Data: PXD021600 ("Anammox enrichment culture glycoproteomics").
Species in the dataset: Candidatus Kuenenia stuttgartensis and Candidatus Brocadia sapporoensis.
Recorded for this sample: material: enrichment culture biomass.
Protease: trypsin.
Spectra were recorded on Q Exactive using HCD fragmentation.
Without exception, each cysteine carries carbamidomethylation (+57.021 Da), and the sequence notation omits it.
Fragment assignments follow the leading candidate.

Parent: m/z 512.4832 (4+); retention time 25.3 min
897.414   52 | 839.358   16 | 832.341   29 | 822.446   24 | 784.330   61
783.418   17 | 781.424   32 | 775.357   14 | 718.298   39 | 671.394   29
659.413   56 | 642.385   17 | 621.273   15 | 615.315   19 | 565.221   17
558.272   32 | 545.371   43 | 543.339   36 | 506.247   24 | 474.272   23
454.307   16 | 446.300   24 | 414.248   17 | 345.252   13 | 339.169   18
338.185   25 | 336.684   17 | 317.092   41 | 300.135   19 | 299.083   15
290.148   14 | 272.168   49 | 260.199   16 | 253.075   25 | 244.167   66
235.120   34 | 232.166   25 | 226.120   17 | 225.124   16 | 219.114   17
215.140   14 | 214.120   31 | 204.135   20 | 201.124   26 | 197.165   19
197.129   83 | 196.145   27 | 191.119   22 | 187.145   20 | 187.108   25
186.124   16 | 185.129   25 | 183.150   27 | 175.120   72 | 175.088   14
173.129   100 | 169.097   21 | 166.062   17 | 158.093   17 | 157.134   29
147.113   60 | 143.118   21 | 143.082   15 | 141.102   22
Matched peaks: 158.09 = y(1)-NH3, 175.12 = y(1), 225.12 = b(2)-NH3, 338.19 = y(2), 339.17 = b(3)-NH3, 558.27 = y(4), 565.22 = y(8)++, 718.30 = y(5), 832.34 = y(6)
Top hit: QINQPHTVCHNCGYYR [90%]
Modifications: only the fixed ones
Molecular formula: C86H127N29O26S2
Precursor mass error: +4.3 ppm
Protein match: Large ribosomal subunit protein bL32 (l32, Q1PYH1)
Residues: 51-66
Organism: Kuenenia stuttgartiensis
Precursor neutral mass: 2045.904 Da
Residues whose order the peaks leave open: Q1-V8, C9-H10, G13-Y14